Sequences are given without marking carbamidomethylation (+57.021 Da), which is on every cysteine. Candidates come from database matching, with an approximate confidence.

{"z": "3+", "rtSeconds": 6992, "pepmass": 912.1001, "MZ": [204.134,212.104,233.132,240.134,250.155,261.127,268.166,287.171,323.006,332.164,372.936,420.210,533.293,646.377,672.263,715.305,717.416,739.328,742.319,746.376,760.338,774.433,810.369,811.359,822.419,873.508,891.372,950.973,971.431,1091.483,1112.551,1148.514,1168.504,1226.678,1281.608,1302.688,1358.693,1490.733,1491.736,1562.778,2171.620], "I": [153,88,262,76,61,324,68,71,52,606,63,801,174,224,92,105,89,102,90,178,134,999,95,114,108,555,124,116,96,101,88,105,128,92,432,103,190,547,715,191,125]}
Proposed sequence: ATGMDVNAMLSGPMGGDQQVGALISEGK
Confidence in the match: high
Chemical formula: C112H188N32O41S3 | Calculated mass: 2733.2772 Da | Matched intensity: 50% | Bonds covered: 13 of 27 | Observed mass: 2733.278 Da
Marked peaks: 774.433 is y_8 | 420.210 is y_4 | 873.508 is y_9 | 1281.608 is y_26²⁺ | 646.377 is y_6 | 1358.693 is y_14 | 533.293 is y_5 | 204.134 is y_2 | 760.338 is b_8 | 891.372 is b_9 | 822.419 is y_17²⁺ | 1148.514 is b_12 | 1091.483 is b_11 | 672.263 is b_7-NH3 | 742.319 is b_8-H2O | 717.416 is y_7 | 212.104 is b_3-H2O
Likely co-fragmented peptide: M(+15.99)IAPILDEIADEYQGK/2 at m/z 911.45, with 261.127 is b_2 | 332.164 is b_3 | 739.328 is y_6 | 810.369 is y_7 | 1490.733 is y_13

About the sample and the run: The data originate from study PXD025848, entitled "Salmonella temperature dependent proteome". The sample was taken from Salmonella enterica subsp. enterica serovar Typhimurium str. 14028S. The study examines how Salmonella Typhimurium adapts its proteome to growth outside the host, combining nutrient-rich (LB) or minimal (PCN) medium with growth temperatures from 8 °C to 37 °C. Whole-cell lysates of wild-type cultures at late-log phase were analysed by label-free quantification, with three biological replicates per condition. Each lower temperature was compared with 37 °C in the same medium. Sample details: strain: 14028s (NCTC 12023); genotype: wild type; material: whole cell lysate; treatment: growth temperature 20 °C; medium: LB medium. Protease used: trypsin. Data acquired on Q Exactive.